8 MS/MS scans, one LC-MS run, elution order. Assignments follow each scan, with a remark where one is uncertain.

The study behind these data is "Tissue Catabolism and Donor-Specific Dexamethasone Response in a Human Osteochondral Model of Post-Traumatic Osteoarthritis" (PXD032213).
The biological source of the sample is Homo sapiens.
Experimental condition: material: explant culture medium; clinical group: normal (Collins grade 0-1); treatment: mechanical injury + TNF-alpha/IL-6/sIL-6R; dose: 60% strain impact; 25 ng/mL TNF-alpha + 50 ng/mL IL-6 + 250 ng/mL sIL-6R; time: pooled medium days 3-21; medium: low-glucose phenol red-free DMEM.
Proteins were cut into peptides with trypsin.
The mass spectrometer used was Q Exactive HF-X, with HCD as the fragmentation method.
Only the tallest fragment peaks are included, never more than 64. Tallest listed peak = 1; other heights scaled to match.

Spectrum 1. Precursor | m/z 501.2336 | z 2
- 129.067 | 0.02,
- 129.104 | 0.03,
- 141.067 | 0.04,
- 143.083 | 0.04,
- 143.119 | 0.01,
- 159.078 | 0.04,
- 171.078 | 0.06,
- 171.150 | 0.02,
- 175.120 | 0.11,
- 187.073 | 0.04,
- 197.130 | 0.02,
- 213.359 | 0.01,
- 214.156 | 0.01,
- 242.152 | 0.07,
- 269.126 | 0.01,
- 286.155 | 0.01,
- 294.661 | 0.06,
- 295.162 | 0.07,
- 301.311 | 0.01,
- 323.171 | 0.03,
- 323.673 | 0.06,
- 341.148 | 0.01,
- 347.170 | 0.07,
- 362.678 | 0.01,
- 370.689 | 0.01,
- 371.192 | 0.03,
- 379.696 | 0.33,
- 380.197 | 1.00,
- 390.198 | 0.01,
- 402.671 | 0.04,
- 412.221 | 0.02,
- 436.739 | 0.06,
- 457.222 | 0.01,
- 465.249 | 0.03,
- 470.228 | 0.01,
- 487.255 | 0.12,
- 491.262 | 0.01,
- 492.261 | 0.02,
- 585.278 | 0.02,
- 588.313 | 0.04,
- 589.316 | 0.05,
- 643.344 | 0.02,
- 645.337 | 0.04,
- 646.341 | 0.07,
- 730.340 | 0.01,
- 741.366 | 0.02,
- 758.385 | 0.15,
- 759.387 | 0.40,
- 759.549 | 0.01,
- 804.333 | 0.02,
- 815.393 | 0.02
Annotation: 390.198 is y3; 487.255 is y4; 643.344 is y6; 815.393 is y8; 187.073 is b2; 129.104 is y1-H2O; 470.228 is y4-NH3; 370.689 is y7-H2O 2+; 159.078 is a2
Top candidate: ADGDGVPNEK
P(correct): 80%
Alternative assignments: anything else (prob. 20%)

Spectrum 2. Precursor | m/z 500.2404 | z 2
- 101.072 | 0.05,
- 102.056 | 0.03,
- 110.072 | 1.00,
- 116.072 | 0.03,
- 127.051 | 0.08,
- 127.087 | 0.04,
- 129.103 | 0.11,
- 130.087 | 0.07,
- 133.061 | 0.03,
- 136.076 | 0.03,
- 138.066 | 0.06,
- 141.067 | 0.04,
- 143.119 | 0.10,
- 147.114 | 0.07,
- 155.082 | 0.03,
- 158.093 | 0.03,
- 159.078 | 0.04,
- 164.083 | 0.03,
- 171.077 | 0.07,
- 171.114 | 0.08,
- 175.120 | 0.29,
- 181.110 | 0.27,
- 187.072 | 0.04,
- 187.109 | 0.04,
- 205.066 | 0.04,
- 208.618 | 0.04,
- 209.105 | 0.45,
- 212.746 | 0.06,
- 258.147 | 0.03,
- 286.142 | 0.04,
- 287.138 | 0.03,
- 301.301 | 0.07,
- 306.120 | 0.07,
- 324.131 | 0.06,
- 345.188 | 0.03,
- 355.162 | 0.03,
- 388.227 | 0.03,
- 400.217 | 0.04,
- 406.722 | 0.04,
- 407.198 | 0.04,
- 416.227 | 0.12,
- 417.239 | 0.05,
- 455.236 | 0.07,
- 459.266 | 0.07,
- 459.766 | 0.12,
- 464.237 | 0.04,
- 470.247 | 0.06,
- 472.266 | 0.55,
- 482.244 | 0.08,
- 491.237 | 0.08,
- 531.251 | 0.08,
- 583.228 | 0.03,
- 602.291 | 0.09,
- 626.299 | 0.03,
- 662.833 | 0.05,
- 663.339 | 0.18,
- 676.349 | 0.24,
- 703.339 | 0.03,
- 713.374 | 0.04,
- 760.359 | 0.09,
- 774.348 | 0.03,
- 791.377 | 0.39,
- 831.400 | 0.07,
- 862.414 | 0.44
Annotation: 175.120 is y1; 676.349 is y5; 791.377 is y6; 862.414 is y7; 209.105 is b2; 324.131 is b3; 583.228 is b5; 158.093 is y1-NH3; 287.138 is y2-NH3; 400.217 is y3-NH3; 774.348 is y6-NH3; 306.120 is b3-H2O; 181.110 is a2; 491.237 is parent-H2O 2+; 159.078 is internal-AD-CO; 187.072 is internal-AD; 102.056 is E immonium; 110.072 is H immonium
Top candidate: HADC[Carbamidomethyl]VLER
P(correct): 99%

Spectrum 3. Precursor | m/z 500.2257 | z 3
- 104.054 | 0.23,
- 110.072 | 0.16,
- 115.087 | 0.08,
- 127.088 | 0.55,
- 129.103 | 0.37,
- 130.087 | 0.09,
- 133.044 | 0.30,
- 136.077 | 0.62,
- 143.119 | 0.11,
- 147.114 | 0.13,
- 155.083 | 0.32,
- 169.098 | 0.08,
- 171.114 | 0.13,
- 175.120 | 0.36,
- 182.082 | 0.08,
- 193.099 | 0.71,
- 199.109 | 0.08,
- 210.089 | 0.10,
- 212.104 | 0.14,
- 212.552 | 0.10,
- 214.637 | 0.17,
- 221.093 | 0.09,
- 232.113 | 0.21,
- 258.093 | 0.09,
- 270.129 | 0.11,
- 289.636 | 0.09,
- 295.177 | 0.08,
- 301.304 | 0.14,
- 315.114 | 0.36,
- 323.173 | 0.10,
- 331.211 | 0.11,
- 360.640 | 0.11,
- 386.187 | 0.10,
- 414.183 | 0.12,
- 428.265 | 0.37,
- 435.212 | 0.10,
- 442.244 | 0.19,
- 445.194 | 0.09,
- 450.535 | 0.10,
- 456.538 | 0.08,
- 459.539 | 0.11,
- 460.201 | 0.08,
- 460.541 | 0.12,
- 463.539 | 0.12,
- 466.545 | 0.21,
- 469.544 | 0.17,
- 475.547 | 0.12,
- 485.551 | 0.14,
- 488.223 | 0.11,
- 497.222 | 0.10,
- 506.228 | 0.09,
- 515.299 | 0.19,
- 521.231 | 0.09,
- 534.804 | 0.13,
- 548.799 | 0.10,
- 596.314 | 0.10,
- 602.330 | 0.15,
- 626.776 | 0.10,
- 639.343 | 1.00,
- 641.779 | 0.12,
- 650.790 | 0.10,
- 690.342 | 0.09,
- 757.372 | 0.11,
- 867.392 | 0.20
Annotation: 175.120 is y1; 331.211 is y3; 428.265 is y4; 214.637 is y4 2+; 515.299 is y5; 602.330 is y6; 435.212 is y8 2+; 521.231 is y10 2+; 650.790 is y12 2+; 466.545 is y13 3+; 199.109 is b2; 641.779 is y12-H2O 2+; 497.222 is b5-H2O; 171.114 is a2; 133.044 is C(cam) immonium
Top candidate: TPC[Carbamidomethyl]VGDKDSSPGVR + an aluminium ion in place of three protons (+23.958 Da) (site open)
P(correct): 90%

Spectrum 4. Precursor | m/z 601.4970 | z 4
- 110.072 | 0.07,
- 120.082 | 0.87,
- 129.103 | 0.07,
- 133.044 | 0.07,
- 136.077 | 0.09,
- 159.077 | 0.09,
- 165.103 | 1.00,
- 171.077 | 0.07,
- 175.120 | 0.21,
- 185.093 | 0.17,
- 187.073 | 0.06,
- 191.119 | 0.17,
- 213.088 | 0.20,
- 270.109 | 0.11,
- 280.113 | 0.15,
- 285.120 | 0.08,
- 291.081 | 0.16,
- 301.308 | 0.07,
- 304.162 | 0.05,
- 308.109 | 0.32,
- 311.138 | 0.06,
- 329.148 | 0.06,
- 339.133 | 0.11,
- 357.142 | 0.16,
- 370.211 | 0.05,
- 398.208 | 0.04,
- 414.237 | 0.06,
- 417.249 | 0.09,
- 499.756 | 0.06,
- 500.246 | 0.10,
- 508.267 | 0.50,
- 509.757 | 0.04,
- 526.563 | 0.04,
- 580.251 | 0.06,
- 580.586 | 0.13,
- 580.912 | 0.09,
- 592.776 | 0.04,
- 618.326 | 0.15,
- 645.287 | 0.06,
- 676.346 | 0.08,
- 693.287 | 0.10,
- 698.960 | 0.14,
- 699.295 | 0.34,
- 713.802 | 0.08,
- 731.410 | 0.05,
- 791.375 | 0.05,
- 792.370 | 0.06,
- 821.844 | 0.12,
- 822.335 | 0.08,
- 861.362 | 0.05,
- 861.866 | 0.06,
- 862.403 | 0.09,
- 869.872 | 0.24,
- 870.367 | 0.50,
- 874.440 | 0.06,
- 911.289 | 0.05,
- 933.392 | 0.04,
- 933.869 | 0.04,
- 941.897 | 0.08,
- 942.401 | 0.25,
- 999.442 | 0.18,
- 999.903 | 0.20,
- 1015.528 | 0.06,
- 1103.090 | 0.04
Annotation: no assignments
Top candidate: no peptide assigned

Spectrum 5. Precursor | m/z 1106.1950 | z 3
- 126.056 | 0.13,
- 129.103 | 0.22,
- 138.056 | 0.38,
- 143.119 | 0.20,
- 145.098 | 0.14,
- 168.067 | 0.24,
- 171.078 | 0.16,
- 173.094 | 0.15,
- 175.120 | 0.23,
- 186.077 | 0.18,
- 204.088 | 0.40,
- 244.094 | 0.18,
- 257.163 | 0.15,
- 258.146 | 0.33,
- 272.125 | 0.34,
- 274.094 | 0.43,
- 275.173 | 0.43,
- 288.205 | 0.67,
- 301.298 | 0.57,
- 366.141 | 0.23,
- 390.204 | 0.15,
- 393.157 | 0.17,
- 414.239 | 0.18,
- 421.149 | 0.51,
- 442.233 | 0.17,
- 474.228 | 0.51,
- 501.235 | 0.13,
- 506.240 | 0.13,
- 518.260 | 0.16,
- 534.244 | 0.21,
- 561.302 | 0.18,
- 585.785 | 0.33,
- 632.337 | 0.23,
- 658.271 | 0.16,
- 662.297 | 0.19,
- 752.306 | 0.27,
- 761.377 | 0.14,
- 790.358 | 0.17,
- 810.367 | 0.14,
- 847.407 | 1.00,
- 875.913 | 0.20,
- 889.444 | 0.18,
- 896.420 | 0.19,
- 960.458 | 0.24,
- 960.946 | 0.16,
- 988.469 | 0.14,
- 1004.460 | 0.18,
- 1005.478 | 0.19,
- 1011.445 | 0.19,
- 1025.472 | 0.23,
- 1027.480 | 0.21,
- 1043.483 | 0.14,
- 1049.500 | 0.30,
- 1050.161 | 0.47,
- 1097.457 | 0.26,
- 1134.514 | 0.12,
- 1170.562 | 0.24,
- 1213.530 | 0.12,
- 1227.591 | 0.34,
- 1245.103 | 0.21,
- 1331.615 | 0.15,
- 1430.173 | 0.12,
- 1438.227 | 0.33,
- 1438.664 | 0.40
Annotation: 175.120 is y1; 474.228 is y4; 662.297 is y6; 790.358 is y7; 960.458 is y9; 1170.562 is y11; 585.785 is y11 2+; 1227.591 is y12; 847.407 is y17 2+; 875.913 is y18 2+; 988.469 is y21 2+; 1245.103 is y27 2+; 1049.500 is y34 3+; 442.233 is b5; 810.367 is b9-H2O; 143.119 is a2; 414.239 is a5; 257.163 is internal-KGA; 272.125 is internal-P[Oxidation]GT
Top candidate: GLP[Oxidation]GTP[Oxidation]GTDGP[Oxidation]KGASGPAGPP[Oxidation]GAQGPP[Oxidation]GLQGMP[Oxidation]GER
P(correct): 35%
Alternative assignments: anything else (prob. 65%)

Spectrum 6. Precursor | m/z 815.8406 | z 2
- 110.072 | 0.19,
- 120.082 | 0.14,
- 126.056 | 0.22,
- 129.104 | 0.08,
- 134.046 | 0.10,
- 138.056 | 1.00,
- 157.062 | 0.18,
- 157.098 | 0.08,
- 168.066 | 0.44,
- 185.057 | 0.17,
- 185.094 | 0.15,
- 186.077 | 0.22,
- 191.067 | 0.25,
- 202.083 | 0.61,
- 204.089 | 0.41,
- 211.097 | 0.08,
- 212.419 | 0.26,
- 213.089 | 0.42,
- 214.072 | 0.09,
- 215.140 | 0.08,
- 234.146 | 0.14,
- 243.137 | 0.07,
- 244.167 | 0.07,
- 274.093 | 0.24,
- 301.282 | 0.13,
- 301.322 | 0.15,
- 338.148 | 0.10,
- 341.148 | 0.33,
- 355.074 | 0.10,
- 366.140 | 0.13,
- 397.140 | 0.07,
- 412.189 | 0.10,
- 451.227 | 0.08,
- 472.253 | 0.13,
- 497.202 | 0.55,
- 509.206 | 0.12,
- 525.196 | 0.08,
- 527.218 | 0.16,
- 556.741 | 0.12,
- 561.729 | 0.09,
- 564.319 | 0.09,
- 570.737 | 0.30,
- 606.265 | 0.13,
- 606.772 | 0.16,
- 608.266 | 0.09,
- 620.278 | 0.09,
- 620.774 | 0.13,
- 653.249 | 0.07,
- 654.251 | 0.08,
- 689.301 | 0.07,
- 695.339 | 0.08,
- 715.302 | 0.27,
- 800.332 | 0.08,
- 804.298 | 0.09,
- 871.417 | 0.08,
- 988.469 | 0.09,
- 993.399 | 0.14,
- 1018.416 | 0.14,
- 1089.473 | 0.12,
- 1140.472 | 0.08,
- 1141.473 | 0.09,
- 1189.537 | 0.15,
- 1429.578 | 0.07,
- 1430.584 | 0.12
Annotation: 134.046 is y1; 191.067 is y2; 1018.416 is y9; 715.302 is y13 2+; 202.083 is b2; 185.057 is b2-NH3; 397.140 is b4-NH3; 525.196 is b5-NH3; 110.072 is H immonium; 120.082 is F immonium
Top candidate: SNPDQADVDHDFVGD
P(correct): 85%
Alternative assignments: anything else (prob. 15%)

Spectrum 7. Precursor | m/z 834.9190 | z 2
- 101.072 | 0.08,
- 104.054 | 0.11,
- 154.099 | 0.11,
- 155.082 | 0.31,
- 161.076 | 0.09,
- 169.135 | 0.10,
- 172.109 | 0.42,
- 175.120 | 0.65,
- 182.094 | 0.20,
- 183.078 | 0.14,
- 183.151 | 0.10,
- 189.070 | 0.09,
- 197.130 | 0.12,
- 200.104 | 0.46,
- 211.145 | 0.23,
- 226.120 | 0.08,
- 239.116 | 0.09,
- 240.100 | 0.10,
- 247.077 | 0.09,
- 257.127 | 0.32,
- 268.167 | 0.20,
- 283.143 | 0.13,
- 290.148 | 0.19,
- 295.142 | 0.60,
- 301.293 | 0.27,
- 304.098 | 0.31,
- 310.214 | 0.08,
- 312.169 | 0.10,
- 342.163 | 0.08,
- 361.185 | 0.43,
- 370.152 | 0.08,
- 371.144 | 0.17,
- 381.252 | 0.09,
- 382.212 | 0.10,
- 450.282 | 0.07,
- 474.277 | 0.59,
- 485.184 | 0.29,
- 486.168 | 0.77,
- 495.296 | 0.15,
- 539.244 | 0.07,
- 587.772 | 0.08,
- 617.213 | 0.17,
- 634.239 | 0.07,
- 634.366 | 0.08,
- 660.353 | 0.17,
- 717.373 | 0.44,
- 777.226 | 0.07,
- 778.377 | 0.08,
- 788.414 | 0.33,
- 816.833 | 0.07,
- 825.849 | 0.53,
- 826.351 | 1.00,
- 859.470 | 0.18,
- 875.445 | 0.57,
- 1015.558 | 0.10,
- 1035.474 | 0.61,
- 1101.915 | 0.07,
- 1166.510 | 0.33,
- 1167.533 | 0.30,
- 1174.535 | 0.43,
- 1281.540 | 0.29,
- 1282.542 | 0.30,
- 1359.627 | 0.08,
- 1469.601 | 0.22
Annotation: 175.120 is y1; 539.244 is y8 2+; 1174.535 is y9; 587.772 is y9 2+; 1359.627 is y11; 778.377 is y13 2+; 211.145 is b2; 310.214 is b3; 381.252 is b4; 495.296 is b5; 183.151 is a2; 101.072 is Q immonium
Top candidate: LPVANPQAC[Carbamidomethyl]EN[Deamidated]WLR
P(correct): 50%
Alternative assignments: LPVANPQ[Deamidated]AC[Carbamidomethyl]ENWLR (prob. 45%)

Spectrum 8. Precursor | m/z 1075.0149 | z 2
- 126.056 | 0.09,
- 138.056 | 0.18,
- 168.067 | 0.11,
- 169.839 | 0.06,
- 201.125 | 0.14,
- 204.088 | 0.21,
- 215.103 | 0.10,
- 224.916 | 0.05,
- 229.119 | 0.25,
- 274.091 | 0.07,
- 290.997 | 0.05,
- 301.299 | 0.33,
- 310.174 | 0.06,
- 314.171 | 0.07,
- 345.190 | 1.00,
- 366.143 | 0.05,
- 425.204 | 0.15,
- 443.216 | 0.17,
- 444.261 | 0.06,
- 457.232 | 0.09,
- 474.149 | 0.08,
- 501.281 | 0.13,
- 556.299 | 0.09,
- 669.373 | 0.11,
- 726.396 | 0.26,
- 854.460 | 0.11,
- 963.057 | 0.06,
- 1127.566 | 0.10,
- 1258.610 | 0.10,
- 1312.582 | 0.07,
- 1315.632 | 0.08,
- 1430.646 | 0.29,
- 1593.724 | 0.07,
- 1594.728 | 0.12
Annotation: 345.190 is y3; 444.261 is y4; 501.281 is y5; 669.373 is y7; 726.396 is y8; 854.460 is y9; 1127.566 is y11; 1258.610 is y12; 1315.632 is y13; 229.119 is b2; 443.216 is b4; 556.299 is b5; 310.174 is b3-H2O; 425.204 is b4-H2O; 201.125 is a2; 215.103 is internal-VD; 314.171 is internal-VVD
Top candidate: EVVDLYNGMC[Carbamidomethyl]LQGPAGVP[Oxidation]GR isolated at M+1
P(correct): 85%
Alternative assignments: anything else (prob. 15%)